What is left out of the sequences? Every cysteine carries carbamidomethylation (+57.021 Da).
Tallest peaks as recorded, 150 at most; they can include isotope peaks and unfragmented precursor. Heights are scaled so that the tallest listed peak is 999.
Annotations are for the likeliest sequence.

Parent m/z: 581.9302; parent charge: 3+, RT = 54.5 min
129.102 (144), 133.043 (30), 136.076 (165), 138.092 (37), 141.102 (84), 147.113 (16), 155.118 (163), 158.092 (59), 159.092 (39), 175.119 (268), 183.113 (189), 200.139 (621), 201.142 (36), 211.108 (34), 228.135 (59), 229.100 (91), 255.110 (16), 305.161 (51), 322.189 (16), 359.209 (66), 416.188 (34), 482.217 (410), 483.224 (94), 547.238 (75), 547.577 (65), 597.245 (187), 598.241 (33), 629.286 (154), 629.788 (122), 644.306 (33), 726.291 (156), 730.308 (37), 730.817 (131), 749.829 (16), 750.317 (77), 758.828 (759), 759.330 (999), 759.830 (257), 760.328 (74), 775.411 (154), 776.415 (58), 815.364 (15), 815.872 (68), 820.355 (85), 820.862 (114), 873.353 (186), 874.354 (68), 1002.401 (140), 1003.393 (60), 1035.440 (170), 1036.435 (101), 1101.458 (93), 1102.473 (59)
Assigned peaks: 133.043 [Imm-C(cam)], 158.092 [y1-NH3], 175.119 [y1], 200.139 [a2], 201.142 [a2 isotope], 211.108 [b2-NH3], 228.135 [b2], 305.161 [y2-NH3], 322.189 [y2], 416.188 [int. GSDR], 482.217 [y3], 483.224 [y3 isotope], 597.245 [y4], 629.286 [y9++], 629.788 [y9++ isotope], 726.291 [y5], 730.308 [y11++], 749.829 [y12-H2O++], 750.317 [y12-NH3++], 758.828 [y12++], 759.330 [y12++ isotope], 759.830 [y12++ 2nd isotope], 760.328 [y12++ 3rd isotope], 815.364 [y13++], 873.353 [y6], 874.354 [y6 isotope], 1002.401 [y7], 1101.458 [y8]
Rank 1: NLGSDRVEFEDCFR (0.99)
Modifications: only the fixed ones | Monoisotopic mass: 1742.7682 Da | Precursor error: +0.3 ppm | Intensity explained: 70% | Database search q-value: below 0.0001 | Measured neutral mass: 1742.769 Da | Stretches of unproven order: S4-D5

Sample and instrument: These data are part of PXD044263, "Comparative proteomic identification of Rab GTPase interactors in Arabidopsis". In terms of species, the sample is from Arabidopsis thaliana. The sample: strain: Col-0; material: roots; treatment: naphthyl acetic acid; dose: 5 µM; time: 3 days after treatment (17 days growth); medium: 0.3x Murashige and Skoog, 1% sucrose, liquid; extract: anti-GFP co-immunoprecipitation of crosslinked microsomes. Proteolytic enzyme: trypsin. Instrument used: Q Exactive.